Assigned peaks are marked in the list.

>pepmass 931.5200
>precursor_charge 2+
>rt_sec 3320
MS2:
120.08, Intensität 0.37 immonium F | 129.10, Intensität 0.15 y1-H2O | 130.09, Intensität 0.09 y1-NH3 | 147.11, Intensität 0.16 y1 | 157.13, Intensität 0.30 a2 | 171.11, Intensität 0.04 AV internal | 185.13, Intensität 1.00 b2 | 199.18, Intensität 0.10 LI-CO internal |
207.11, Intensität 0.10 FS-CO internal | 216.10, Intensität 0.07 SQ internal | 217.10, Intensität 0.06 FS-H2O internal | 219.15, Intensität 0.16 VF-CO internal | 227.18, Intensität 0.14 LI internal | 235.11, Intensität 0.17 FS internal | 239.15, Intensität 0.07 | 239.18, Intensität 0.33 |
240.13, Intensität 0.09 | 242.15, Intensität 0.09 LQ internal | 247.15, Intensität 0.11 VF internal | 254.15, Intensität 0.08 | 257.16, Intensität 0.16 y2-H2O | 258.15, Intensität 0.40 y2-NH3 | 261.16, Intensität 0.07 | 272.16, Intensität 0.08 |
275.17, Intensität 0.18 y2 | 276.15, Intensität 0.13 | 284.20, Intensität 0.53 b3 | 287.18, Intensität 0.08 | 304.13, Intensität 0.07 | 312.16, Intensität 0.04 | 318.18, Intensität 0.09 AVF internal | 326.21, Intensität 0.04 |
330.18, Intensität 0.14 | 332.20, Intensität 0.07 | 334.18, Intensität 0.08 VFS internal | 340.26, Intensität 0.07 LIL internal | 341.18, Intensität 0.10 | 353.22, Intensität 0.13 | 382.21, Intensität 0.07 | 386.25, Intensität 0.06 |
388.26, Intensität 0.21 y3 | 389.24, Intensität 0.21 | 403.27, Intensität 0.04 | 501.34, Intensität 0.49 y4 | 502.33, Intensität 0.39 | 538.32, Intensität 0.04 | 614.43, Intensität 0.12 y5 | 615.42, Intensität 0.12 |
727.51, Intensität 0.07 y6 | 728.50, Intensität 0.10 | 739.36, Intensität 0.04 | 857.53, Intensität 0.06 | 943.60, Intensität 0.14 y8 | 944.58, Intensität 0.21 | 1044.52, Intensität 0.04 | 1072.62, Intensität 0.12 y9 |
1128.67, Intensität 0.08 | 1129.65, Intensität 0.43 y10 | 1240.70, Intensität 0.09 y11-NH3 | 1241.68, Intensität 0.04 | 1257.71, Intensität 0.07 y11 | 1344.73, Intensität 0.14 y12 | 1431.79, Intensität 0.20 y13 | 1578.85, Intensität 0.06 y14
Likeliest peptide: LAVFSSQGQ(deam)SELILLQK
ID confidence: 85%
Also possible: LAVFSSQGQSELILLQ(deam)K (confidence 15%)
The doubt is over which residue is modified.
PTMs: deamidation on Q9 | Molecular formula: C84H140N20O27 | Calculated mass: 1861.0197 Da | Error: +3.1 ppm | Explained intensity: 69% | Backbone bonds with an ion: 14 of 16 | Source protein: eIF5-mimic protein 1 (BZW2, Q9Y6E2) | Species: Homo sapiens | Measured neutral mass: 1861.025 Da | Residues whose order the peaks leave open: L1-A2, S10-E11

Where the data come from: Derived from Homo sapiens. Fragmentation was carried out by HCD.